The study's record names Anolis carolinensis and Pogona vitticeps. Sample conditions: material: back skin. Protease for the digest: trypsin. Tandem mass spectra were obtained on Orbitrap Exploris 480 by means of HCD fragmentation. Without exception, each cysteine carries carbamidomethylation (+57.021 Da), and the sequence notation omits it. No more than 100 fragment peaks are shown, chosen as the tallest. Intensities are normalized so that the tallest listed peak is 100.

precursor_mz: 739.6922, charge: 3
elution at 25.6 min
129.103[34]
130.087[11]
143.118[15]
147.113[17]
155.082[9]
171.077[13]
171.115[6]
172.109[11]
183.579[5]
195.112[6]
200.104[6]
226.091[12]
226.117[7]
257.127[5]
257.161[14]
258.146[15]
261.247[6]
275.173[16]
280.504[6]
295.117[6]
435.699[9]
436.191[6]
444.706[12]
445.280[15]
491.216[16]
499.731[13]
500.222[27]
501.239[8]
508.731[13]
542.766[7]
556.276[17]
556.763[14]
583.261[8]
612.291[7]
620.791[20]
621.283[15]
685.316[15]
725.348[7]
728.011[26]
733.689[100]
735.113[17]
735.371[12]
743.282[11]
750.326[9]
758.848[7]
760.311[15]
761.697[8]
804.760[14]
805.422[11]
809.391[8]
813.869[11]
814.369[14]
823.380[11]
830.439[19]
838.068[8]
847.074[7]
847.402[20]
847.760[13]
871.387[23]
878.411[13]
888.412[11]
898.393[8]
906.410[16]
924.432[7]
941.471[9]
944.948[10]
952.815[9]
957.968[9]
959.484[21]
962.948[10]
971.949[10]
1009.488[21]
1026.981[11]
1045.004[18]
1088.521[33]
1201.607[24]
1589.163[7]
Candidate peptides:
1) QAEDRCKQLEEEQQGLQK (99%)
Theoretical neutral mass: 2216.0492 Da
Cleavages seen: 14 of 17
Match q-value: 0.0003
Identified fragments:
m/z 129.103: y1-H2O
m/z 130.087: y1-NH3
m/z 143.118: int. GL-CO
m/z 147.113: y1
m/z 171.115: int. GL
m/z 172.109: a2
m/z 200.104: b2
m/z 257.127: int. QQ
m/z 257.161: y2-H2O
m/z 258.146: y2-NH3
m/z 275.173: y2
m/z 435.699: b7-H2O++
m/z 436.191: b7-NH3++
m/z 444.706: b7++
m/z 445.280: y4
m/z 499.731: b8-H2O++
m/z 500.222: b8-NH3++
m/z 508.731: b8++
m/z 556.276: b9-H2O++
m/z 556.763: b9-NH3++
m/z 620.791: b10-H2O++
m/z 621.283: b10-NH3++
m/z 685.316: b11-H2O++
m/z 733.689: parent-H2O+++
m/z 743.282: b6-NH3
m/z 750.326: b12-NH3++
m/z 758.848: b12++
m/z 760.311: b6
m/z 809.391: y13++
m/z 813.869: b13-H2O++
m/z 814.369: b13-NH3++
m/z 830.439: y7
m/z 871.387: b7-NH3
m/z 888.412: b7
m/z 906.410: b15-H2O++
m/z 941.471: y8-H2O
m/z 944.948: y15++
m/z 959.484: y8
m/z 962.948: b16-H2O++
m/z 971.949: b16++
m/z 1009.488: y16++
m/z 1026.981: b17-H2O++
m/z 1045.004: y17++
m/z 1088.521: y9
m/z 1201.607: y10